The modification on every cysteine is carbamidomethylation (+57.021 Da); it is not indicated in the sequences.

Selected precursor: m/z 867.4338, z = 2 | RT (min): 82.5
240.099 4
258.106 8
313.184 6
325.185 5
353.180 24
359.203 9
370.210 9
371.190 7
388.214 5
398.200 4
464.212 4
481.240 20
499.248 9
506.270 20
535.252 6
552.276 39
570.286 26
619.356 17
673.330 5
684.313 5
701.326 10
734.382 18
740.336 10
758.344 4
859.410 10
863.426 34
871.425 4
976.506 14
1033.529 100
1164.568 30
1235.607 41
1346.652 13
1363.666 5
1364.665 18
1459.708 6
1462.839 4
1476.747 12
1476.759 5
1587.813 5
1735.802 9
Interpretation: EQLQAMGLEDLFSPR [0.50] / EQLQAMGLEDIFSPR [0.50]
The I/L forms fit the peaks equally well.
Assigned peaks, assuming the first: 240.099 is b2-H2O, 258.106 is b2, 313.184 is int(LQA), 353.180 is b3-H2O, 359.203 is y3, 370.210 is int(QLQ), 371.190 is b3, 481.240 is b4-H2O, 499.248 is b4, 506.270 is y4, 552.276 is b5-H2O, 570.286 is b5, 619.356 is y5, 673.330 is y12-H2O 2+, 701.326 is b6, 734.382 is y6, 740.336 is b7-H2O, 758.344 is b7, 863.426 is y7, 871.425 is b8, 976.506 is y8, 1033.529 is y9, 1164.568 is y10, 1235.607 is y11, 1363.666 is y12, 1459.708 is y13-NH3, 1476.747 is y13

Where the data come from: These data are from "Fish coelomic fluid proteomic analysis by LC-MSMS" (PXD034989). Digestion enzyme: trypsin. Note that the instrument was timsTOF Pro.